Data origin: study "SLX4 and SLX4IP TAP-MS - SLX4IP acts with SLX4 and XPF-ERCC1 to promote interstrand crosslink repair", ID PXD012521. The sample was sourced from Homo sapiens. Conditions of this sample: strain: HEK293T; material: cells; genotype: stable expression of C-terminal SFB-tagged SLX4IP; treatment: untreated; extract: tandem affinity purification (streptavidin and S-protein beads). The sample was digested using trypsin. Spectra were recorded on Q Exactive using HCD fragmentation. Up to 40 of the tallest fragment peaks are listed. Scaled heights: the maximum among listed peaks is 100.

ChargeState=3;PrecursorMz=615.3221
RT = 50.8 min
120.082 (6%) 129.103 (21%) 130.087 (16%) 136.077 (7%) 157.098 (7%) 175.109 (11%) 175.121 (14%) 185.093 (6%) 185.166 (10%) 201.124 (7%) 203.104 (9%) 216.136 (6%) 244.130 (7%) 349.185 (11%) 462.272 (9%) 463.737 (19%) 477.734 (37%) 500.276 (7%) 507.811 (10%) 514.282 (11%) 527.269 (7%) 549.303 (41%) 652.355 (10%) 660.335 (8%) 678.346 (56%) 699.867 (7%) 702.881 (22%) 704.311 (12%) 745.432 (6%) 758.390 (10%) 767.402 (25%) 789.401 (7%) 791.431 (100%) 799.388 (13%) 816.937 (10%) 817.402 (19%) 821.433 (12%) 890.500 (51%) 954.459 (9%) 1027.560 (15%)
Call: TTS[+27.9949]KEELHVLESLSSR
Reliability: highly likely, 85%
Runners-up: something unlisted [less likely, 15%]
Monoisotopic mass: 1842.9323 Da; Protein: Protein SLX4IP (SLX4IP, Q5VYV7); Location: 353-368; Taxon: Homo sapiens; Observed mass: 1842.944 Da; Order taken from the database: S3-K4
Peak annotations: 791.431 -> y7, 678.346 -> y6, 890.500 -> y8, 549.303 -> y5, 477.734 -> b8++, 817.402 -> b7, 1027.560 -> y9, 175.121 -> y1, 799.388 -> b7-H2O, 704.311 -> b6, 821.433 -> y14++, 349.185 -> y3, 514.282 -> y9++, 175.109 -> a2, 203.104 -> b2, 462.272 -> y4, 954.459 -> b8, 660.335 -> y6-H2O, 527.269 -> b9++, 699.867 -> y12++, 201.124 -> internal-SL, 789.401 -> a7, 244.130 -> internal-S[+27.9949]K, 500.276 -> internal-KEEL, 216.136 -> internal-S[+27.9949]K-CO, 185.093 -> b2-H2O